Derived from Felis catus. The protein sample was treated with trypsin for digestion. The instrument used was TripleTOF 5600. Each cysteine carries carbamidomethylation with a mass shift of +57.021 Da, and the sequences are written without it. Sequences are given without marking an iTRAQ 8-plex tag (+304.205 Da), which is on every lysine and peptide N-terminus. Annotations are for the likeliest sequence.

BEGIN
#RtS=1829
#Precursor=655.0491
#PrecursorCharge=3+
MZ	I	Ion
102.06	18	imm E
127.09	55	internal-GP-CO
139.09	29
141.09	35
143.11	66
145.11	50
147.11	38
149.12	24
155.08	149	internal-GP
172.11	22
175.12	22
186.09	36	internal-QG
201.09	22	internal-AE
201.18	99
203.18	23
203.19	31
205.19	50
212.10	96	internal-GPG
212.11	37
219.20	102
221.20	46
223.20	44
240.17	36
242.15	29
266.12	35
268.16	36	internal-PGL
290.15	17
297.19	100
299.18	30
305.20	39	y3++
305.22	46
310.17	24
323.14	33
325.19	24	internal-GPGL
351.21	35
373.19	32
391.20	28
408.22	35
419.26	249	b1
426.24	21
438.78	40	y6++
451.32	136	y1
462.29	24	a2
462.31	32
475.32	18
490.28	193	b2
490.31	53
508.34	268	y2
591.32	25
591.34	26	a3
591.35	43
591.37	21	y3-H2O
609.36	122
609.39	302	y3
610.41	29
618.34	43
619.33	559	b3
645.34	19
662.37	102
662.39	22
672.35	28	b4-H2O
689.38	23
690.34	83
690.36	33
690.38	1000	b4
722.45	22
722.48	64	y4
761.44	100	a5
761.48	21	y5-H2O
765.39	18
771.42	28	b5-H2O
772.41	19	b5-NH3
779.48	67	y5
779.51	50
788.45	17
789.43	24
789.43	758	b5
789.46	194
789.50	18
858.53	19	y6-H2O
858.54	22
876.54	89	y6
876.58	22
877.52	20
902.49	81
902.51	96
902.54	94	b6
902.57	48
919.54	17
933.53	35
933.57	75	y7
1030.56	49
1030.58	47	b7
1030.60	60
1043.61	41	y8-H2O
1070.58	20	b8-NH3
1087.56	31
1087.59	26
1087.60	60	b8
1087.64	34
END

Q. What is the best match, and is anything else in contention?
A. NAEAVLQGPGLTGK, 0.99